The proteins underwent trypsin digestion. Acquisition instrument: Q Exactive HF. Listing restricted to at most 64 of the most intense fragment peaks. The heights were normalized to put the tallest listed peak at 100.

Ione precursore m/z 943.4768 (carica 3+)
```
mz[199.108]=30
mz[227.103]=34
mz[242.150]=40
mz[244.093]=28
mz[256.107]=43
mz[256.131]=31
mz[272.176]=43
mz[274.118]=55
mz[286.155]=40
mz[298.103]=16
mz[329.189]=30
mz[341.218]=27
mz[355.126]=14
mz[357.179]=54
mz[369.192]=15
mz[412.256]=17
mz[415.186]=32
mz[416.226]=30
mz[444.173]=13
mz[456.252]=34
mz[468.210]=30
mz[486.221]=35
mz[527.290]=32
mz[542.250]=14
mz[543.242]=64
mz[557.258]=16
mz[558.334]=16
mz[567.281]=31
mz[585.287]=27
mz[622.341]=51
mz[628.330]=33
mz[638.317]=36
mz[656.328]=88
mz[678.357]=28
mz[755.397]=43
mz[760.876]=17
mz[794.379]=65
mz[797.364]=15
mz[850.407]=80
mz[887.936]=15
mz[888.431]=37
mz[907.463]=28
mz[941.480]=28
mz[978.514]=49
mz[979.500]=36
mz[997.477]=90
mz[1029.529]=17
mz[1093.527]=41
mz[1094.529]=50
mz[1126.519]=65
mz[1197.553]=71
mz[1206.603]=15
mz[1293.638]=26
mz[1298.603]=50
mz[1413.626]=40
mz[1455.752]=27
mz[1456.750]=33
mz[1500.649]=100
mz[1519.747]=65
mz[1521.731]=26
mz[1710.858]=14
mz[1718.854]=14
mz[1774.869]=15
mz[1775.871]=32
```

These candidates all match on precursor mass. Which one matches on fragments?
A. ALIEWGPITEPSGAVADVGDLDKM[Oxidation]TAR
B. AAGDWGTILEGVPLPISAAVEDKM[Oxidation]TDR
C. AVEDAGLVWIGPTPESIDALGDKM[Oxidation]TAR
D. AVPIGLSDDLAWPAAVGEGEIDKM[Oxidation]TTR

C, sequence AVEDAGLVWIGPTPESIDALGDKM[Oxidation]TAR.

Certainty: 0.99
Fragment assignments: y5 (622.341), y7 +GD (794.379), y8 +L (907.463), y9 +A (978.514), y10 +D (1093.527), y11 +I (1206.603), y12 +S (1293.638), y14 +PE (1519.747), y17 +GPT (1774.869), y17^2 (887.936), b4 (415.186), b5 +A (486.221), b6 +G (543.242), b7 +L (656.328), b8 +V (755.397), b9 +W (941.480), y3-H2O (329.189), y5-CH4SO (558.334), y10-CH4SO (1029.529), y14-CH4SO (1455.752), y16-H2O^2 (850.407), b5-H2O (468.210), b7-H2O (638.317), a7 (628.330), internal AGL (242.150), internal DAG (244.093), internal GPT (256.131), internal AGLV (341.218), internal DAGL (357.179), internal PESID (542.250), y10 isotope (1094.529), y14-CH4SO isotope (1456.750)
Likely also present: WSISDTAEFGDYVSGPR (2+, m/z 943.93): b2 (274.118), y4 (416.226), y6 (678.357), y9 (997.477), y10 (1126.519), y11 (1197.553), y12 (1298.603), y13 (1413.626)